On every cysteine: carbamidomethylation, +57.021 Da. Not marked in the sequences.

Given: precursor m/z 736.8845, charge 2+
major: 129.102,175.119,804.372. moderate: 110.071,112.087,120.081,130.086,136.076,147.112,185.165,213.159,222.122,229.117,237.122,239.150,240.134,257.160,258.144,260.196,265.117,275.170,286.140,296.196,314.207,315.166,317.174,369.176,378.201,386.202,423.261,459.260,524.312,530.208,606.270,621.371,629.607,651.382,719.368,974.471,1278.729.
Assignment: QKELGLPTSEDQK (0.99)
Modifications: none | Monoisotopic mass: 1471.7518 Da | Cleavages seen: 7 of 12 | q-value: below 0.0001 | Protein match: Nuclear migration protein nudC (G4LYV3) | Observed mass: 1471.754 Da | Order taken from the database: Q1-K2, G5-L6, P7-T8, S9-D11
Fragment matches: y_1 147.112 | y_2 275.170 | y_5 606.270 | y_7 804.372 | y_9 974.471 | b_2 257.160 | b_3 386.202 | y_1-H2O 129.102 | y_1-NH3 130.086 | y_2-NH3 258.144 | b_2-H2O 239.150 | b_2-NH3 240.134 | b_3-NH3 369.176 | b_6-H2O 651.382 | int. PTS 286.140 | int. PTSED 530.208

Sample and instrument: The sample was obtained from Schistosoma mansoni. Sample conditions: material: male posterior third (back end); time: adult, 45 days after mouse infection; sex: male. enzyme=trypsin.